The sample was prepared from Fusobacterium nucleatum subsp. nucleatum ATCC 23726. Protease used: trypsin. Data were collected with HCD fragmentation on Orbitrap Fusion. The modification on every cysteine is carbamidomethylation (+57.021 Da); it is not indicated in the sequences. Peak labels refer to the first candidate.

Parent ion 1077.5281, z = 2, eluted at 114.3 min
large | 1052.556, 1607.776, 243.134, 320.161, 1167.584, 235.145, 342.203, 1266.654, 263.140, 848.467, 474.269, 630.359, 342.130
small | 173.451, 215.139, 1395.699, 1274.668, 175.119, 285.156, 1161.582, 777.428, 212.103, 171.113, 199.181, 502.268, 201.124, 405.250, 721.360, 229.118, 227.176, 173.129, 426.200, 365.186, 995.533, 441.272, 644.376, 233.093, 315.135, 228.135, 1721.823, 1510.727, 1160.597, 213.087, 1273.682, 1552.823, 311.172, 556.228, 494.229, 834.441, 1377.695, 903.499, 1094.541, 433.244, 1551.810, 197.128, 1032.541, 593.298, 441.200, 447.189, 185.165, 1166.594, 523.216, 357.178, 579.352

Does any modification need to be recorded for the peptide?
Yes. Reportable: deamidation on N10.

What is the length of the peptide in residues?
Length: 20 residues.

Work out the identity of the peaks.
175.119 -> y1, 474.269 -> y4, 630.359 -> y6, 777.428 -> y7, 848.467 -> y8, 995.533 -> y9, 1052.556 -> y10, 1167.584 -> y11, 1266.654 -> y12, 1395.699 -> y13, 1510.727 -> y14, 1607.776 -> y15, 1721.823 -> y16, 263.140 -> b2, 320.161 -> b3, 433.244 -> b4, 1377.695 -> y13-H2O, 235.145 -> a2, 405.250 -> a4, 171.113 -> int GL, 201.124 -> int EV-CO, 212.103 -> int NP, 213.087 -> int PD, 215.139 -> int IE-CO, 228.135 -> int LN, 229.118 -> int EV, 243.134 -> int IE, 285.156 -> int GLN, 342.130 -> int PDE, 441.200 -> int PDEV, 556.228 -> int PDEVN[Deamidated]

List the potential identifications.
YVGLNPDEVN[Deamidated]GFAFGVGIER (prob. 0.99)

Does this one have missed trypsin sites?
No, none.

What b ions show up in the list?
b2, b3 and b4.

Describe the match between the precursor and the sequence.
By calculation the m/z is 1077.5287, which means an error of -0.6 ppm.